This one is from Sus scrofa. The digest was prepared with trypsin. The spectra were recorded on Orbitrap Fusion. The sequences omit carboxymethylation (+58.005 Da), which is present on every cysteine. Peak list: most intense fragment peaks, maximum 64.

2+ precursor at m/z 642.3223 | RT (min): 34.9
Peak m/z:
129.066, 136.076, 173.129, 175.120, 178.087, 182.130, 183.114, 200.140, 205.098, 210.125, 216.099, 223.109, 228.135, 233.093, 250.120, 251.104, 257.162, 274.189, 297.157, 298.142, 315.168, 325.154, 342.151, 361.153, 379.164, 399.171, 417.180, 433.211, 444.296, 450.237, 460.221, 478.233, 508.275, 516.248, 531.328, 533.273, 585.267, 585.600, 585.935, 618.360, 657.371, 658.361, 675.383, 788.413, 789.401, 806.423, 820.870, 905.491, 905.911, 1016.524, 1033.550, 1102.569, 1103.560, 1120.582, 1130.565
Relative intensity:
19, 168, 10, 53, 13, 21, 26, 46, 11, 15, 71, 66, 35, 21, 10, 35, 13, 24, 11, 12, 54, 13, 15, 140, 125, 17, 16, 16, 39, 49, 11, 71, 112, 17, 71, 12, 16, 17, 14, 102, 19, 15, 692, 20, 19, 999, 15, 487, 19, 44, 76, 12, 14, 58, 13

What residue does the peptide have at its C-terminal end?
Arginine (R)

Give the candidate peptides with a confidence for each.
YSQVMGSSGIVR
Confidence: 99%

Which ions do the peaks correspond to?
* 136.08 = immonium Y
* 175.12 = y1
* 200.14 = internal QV-28
* 216.10 = internal SQ
* 223.11 = a2
* 228.14 = internal QV
* 233.09 = b2-18
* 251.10 = b2
* 257.16 = y2-17
* 274.19 = y2
* 297.16 = internal SQV-18
* 315.17 = internal SQV
* 361.15 = b3-18
* 379.16 = b3
* 444.30 = y4
* 450.24 = a4
* 460.22 = b4-18
* 478.23 = b4
* 508.28 = y10-18^2
* 531.33 = y5
* 618.36 = y6
* 657.37 = y7-18
* 658.36 = y7-17
* 675.38 = y7
* 788.41 = y8-18
* 789.40 = y8-17
* 806.42 = y8
* 905.49 = y9
* 1016.52 = y10-17
* 1033.55 = y10
* 1102.57 = y11-18
* 1103.56 = y11-17
* 1120.58 = y11

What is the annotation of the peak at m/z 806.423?
The m/z 806.423 peak is y8, meaning the last 8 residues (MGSSGIVR), charge 1+.

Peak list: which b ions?
b2, b3 and b4.

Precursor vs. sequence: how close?
The calculated m/z equals 642.3243; accordingly, the error equals -3.1 ppm.

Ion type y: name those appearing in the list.
y1, y2, y4, y5, y6, y7, y8, y9, y10 and y11.